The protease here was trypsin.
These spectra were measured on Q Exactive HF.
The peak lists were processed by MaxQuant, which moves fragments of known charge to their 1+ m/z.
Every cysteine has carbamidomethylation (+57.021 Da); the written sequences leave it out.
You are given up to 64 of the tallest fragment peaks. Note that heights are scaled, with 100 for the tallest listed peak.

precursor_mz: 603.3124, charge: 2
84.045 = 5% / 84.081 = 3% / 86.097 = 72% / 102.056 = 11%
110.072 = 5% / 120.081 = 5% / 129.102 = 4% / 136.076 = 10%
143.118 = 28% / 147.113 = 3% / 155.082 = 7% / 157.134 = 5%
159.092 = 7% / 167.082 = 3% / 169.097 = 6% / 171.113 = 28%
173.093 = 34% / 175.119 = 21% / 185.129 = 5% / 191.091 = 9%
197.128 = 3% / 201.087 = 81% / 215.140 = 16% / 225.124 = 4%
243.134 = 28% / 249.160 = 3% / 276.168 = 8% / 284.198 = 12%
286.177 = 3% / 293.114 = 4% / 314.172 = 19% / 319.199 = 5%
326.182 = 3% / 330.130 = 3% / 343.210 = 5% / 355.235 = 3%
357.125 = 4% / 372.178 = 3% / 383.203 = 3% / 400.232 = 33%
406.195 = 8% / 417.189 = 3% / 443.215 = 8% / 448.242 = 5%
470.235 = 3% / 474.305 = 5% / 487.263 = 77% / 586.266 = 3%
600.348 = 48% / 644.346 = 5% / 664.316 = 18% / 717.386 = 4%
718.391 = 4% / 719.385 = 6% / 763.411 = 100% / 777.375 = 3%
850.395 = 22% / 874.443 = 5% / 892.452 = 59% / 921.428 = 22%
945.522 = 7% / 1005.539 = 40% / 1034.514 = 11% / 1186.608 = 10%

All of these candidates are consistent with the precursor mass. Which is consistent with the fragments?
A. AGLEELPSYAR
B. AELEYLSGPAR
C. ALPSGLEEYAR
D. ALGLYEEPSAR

B = AELEYLSGPAR.

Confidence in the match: 99%
Annotation: imm. E-H2O 84.05 | imm. L/I 86.10 | imm. E 102.06 | imm. Y 136.08 | int. GP 155.08 | int. PA 169.10 | a(2) 173.09 | y(1) 175.12 | b(2) 201.09 | int. EL-CO 215.14 | int. EL-H2O 225.12 | int. EL 243.13 | a(3) 286.18 | int. EY 293.11 | b(3) 314.17 | y(3)-NH3 326.18 | y(3) 343.21 | int. ELE 372.18 | y(4)-NH3 383.20 | y(4) 400.23 | int. LEY 406.20 | b(4) 443.22 | y(5)-NH3 470.24 | y(5) 487.26 | y(6) 600.35 | y(7) 763.41 | y(8)-H2O 874.44 | y(8) 892.45 | y(9) 1005.54